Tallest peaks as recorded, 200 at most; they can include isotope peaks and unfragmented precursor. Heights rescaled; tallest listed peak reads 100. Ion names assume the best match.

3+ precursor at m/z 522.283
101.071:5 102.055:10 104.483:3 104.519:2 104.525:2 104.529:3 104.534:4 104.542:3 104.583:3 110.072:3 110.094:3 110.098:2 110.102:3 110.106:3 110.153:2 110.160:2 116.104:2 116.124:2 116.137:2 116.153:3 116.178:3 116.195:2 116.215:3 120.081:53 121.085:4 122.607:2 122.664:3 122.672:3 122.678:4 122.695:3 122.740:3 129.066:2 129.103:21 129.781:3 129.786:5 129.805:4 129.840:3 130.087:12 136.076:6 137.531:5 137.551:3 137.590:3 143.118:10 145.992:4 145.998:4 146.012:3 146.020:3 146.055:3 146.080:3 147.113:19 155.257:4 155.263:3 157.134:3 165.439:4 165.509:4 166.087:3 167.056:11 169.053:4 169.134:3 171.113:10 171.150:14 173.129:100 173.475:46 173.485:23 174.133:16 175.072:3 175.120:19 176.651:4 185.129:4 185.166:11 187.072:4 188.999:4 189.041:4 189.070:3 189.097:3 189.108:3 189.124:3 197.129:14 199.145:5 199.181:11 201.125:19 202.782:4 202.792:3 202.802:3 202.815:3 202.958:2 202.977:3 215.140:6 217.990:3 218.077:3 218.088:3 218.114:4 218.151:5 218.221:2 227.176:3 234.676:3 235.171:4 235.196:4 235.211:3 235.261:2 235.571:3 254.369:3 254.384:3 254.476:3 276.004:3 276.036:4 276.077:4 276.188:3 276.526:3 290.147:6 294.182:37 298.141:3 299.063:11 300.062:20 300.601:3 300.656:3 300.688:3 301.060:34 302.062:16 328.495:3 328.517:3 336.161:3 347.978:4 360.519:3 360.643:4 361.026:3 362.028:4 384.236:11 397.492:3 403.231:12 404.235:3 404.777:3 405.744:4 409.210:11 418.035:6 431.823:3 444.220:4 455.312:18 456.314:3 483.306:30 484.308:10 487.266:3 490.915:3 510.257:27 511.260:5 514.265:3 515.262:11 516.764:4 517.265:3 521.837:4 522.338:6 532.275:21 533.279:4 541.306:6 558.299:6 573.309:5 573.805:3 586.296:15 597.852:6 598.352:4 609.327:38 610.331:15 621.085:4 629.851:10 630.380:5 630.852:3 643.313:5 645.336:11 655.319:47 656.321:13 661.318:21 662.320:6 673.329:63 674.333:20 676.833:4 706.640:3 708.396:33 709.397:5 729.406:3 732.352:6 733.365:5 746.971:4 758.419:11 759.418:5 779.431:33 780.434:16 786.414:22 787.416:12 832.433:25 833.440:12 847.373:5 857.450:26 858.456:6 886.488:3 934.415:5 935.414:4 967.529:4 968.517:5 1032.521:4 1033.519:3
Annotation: 147.113 = y(1)+ +K, 294.182 = y(2)+ +F, 409.210 = y(3)+ +D, 510.257 = y(4)+ +T, 609.327 = y(5)+ +V, 708.396 = y(6)+ +V, 779.431 = y(7)+ +A, 444.220 = b(4)+, 515.262 = b(5)+ +A, 586.296 = b(6)+ +A, 673.329 = b(7)+ +S, 786.414 = b(8)+ +I, 857.450 = b(9)+ +A, 129.103 = y(1)-H2O+, 130.087 = y(1)-NH3+, 655.319 = b(7)-H2O+, 487.266 = a(5)+, 558.299 = a(6)+, 645.336 = a(7)+, 758.419 = a(8)+, 102.055 = E immonium, 120.081 = F immonium, 121.085 = F immonium M+1, 511.260 = y(4)+ M+1, 610.331 = y(5)+ M+1, 656.321 = b(7)-H2O+ M+1, 674.333 = b(7)+ M+1, 709.397 = y(6)+ M+1, 759.418 = a(8)+ M+1, 780.434 = y(7)+ M+1, 787.416 = b(8)+ M+1, 858.456 = b(9)+ M+1
Putative peptide: SRAEAASIAVVTDFK - 0.99
Formula: C68H113N19O23
Intensity explained: 37%
Taxon: Nitratidesulfovibrio vulgaris
Observed mass: 1563.827 Da
Residues the ladder does not order: S1-E4

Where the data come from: The sample originates from Nitratidesulfovibrio vulgaris str. Hildenborough. The protease here was trypsin. Acquisition: HCD on Orbitrap Fusion.